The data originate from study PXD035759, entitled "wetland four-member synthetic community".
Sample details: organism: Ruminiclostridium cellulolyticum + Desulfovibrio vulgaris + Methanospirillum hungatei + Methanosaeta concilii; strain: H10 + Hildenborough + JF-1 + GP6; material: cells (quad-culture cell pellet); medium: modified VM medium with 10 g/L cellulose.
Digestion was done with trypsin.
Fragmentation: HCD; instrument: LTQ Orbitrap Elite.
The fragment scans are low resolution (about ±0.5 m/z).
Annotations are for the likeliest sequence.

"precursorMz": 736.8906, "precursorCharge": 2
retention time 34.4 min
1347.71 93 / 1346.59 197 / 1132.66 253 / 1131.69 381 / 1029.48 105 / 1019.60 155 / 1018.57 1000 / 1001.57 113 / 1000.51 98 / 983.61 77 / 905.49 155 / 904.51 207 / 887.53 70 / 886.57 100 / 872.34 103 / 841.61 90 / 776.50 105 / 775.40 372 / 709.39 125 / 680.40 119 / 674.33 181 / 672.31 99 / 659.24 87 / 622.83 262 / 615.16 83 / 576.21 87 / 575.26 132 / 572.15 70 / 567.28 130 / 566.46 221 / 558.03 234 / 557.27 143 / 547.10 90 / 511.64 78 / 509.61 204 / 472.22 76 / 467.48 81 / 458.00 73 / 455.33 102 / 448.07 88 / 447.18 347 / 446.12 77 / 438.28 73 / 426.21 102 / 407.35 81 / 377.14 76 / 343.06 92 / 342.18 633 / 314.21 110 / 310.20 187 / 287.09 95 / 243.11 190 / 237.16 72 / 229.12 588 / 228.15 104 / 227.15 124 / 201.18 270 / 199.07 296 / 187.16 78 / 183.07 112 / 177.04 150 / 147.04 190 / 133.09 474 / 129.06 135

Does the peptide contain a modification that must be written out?
No modification to report.

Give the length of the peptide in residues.
Length: 12 residues.

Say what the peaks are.
mz,ion
147.04,y1
310.20,y2
447.18,y3
575.26,y4
674.33,y5
775.40,y6
904.51,y7
1018.57,y8
1131.69,y9
566.46,y9²⁺
622.83,y10²⁺
229.12,b2
342.18,b3
455.33,b4
129.06,y1-H2O
557.27,y4-H2O
1000.51,y8-H2O
438.28,b4-NH3
201.18,a2
314.21,a3
680.40,y11²⁺ or b6-H2O
448.07,y3 13C
776.50,y6 13C
905.49,y7 13C
1019.60,y8 13C
1132.66,y9 13C

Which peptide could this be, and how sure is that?
IDILNETVQHYK [0.99]

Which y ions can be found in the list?
y1, y2, y3, y4, y5, y6, y7, y8, y9 and y10.

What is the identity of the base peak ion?
m/z 1018.57 is due to y8, that is, the last 8 residues (NETVQHYK), charge 1+.